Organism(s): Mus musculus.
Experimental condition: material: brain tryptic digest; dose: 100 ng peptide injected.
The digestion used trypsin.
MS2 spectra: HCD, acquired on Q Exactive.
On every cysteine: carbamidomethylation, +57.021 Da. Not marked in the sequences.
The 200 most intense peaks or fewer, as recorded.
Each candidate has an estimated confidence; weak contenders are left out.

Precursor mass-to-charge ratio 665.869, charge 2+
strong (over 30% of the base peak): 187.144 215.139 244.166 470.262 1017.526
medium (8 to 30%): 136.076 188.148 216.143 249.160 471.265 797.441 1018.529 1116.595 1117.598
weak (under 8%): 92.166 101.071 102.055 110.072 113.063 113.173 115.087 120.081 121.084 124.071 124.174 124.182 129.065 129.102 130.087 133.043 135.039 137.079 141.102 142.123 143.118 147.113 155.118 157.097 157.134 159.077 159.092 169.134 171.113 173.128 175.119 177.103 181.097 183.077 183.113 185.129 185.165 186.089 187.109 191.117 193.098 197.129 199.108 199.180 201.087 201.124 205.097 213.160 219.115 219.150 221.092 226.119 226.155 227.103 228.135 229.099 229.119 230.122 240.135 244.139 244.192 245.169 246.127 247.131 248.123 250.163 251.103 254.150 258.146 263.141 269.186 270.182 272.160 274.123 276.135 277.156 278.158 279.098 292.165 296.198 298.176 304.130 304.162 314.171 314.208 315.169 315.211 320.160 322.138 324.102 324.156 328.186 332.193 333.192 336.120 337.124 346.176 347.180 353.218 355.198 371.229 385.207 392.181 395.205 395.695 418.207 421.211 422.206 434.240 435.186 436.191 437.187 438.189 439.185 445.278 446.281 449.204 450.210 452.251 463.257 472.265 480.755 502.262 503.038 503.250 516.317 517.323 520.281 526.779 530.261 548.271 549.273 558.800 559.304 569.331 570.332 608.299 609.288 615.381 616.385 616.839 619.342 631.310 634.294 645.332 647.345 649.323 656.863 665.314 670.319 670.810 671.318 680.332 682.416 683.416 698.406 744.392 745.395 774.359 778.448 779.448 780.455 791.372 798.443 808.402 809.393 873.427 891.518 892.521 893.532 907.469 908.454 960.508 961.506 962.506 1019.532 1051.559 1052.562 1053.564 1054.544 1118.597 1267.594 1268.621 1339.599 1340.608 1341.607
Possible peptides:
- TLVGYDLVPEPK: 99%
Protein's organism: Mus musculus; Cleavage: one end was not made by the enzyme
Assignments:
  102.055 immonium E
  129.102 y1-H2O
  130.087 y1-NH3
  136.076 immonium Y
  137.079 immonium Y+i
  147.113 y1
  157.097 internal VG
  185.165 internal LV-CO
  187.144 a2
  188.148 a2+i
  193.098 internal GY-CO
  197.129 b2-H2O
  199.108 internal PE-CO
  201.124 internal DL-CO
  213.160 internal LV
  215.139 b2
  216.143 b2+i
  221.092 internal GY
  226.155 y2-H2O
  227.103 internal PE
  229.119 internal DL
  230.122 internal DL+i
  244.166 y2
  245.169 y2+i
  251.103 internal YD-CO
  270.182 internal LVG
  279.098 internal YD
  296.198 b3-H2O
  314.208 b3
  315.211 b3+i
  320.160 internal VGY
  324.156 internal PEP
  328.186 internal DLV
  336.120 internal GYD
  337.124 internal GYD+i
  353.218 b4-H2O
  355.198 y3-H2O
  371.229 b4
  392.181 internal YDL
  435.186 internal VGYD
  436.191 internal VGYD+i
  449.204 internal GYDL
  450.210 internal GYDL+i
  452.251 y4-H2O
  470.262 y4
  471.265 y4+i
  472.265 y4+2i
  480.755 y8²⁺
  558.800 y10²⁺
  559.304 y10²⁺+i
  569.331 y5
  570.332 y5+i
  631.310 b6-H2O
  649.323 b6
  656.863 parent-H2O²⁺
  682.416 y6
  683.416 y6+i
  744.392 b7-H2O
  745.395 b7-H2O+i
  797.441 y7
  798.443 y7+i
  960.508 y8
  961.506 y8+i
  962.506 y8+2i
  1017.526 y9
  1018.529 y9+i
  1019.532 y9+2i
  1116.595 y10
  1117.598 y10+i
  1118.597 y10+2i